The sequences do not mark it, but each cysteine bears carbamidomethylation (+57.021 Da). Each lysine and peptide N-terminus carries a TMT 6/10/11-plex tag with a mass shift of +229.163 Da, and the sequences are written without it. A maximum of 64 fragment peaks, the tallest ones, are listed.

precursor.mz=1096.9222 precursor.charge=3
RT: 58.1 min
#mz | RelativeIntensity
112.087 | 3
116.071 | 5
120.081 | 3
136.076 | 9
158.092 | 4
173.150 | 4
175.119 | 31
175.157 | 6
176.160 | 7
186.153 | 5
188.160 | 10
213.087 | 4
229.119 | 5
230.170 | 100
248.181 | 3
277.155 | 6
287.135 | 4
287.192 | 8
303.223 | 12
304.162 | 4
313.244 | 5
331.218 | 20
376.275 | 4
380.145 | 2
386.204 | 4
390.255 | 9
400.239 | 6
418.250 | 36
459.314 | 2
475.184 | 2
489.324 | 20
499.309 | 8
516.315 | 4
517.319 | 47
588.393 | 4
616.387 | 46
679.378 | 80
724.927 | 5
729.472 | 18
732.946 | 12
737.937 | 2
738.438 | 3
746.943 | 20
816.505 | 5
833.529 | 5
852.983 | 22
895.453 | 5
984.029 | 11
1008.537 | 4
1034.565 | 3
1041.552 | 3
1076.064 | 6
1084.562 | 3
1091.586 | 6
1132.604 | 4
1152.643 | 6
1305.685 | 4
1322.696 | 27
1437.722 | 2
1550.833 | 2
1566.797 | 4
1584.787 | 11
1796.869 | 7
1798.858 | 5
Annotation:
- 112.09: R-NH3 immonium
- 120.08: F immonium
- 136.08: Y immonium
- 158.09: y1-NH3
- 175.12: y1
- 213.09: PD internal
- 229.12: VE internal
- 230.17: whole tag
- 277.16: YL internal
- 287.14: y2-NH3
- 303.22: a1
- 304.16: y2
- 331.22: b1
- 380.15: TDY internal
- 386.20: y3-NH3
- 390.26: a2
- 400.24: b2-H2O
- 418.25: b2
- 459.31: TK internal
- 475.18: PDFD internal
- 489.32: a3
- 499.31: b3-H2O
- 516.32: y4
- 517.32: b3
- 588.39: a4
- 616.39: b4
- 679.38: y5
- 729.47: b5
- 737.94: b9-H2O++
- 738.44: b9-H2O++ iso1
- 746.94: b9++
- 816.51: b6
- 852.98: b11++
- 895.45: y7
- 984.03: b13++
- 1008.54: y8
- 1034.57: b7
- 1076.06: b16-NH3++
- 1084.56: b16++
- 1132.60: b17-NH3++
- 1305.69: b20++
- 1322.70: y12
- 1437.72: y13
- 1584.79: y14
- 1796.87: y16
Assignment: TSVVLSW(+31.99)TKPDFDGGSIITDYLVER, probable, 90%
Calculated monoisotopic mass: 3287.7331 Da
Precursor mass error: +3.5 ppm
Explained intensity: 86%
Cleavages seen: 18 of 24
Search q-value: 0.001
Species: Mus musculus
Precursor neutral mass: 3287.745 Da
Residues whose order the peaks leave open: T8-K9, P10-D11, G14-S16, T19-D20, L22-V23

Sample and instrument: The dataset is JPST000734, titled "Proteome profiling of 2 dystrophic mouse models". Sample from Mus musculus. The sample: strain: C57BL/6 background; material: tibialis anterior muscle; health: mixed: healthy and Duchenne muscular dystrophy models; time: 80 weeks of age; multiplexed genotypes: wild type, mdx, mdx52 (3 mice each); fraction: IEF fraction 32. Digestion: trypsin. MS instrument: Q Exactive | fragmentation: HCD.